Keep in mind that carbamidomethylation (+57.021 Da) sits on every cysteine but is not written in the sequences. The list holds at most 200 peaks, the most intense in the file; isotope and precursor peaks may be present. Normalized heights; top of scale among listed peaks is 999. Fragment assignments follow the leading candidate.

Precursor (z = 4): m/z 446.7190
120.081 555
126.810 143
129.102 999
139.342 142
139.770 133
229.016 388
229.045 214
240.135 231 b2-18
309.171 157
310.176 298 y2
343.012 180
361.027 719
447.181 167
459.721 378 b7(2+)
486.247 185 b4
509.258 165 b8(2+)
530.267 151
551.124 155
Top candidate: KEDIERM(ox)VQEAEKY
Reliability: strong, 90%
PTMs: oxidation on M7
Formula: C75H122N20O28S
Theoretical neutral mass: 1782.8458 Da
Error: +0.6 ppm
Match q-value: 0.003
Species: Homo sapiens
Measured neutral mass: 1782.847 Da
Order not shown by the fragments: K1-I4, E5-M7, Q9-E12, K13-Y14

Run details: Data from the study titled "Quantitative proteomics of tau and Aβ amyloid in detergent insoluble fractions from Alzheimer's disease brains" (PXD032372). Sample: Homo sapiens. Recorded for this sample: material: frontal cortex; clinical group: Alzheimer's disease. Cleavage enzyme: Lys-N. Fragmentation by HCD; spectra measured on Orbitrap Eclipse.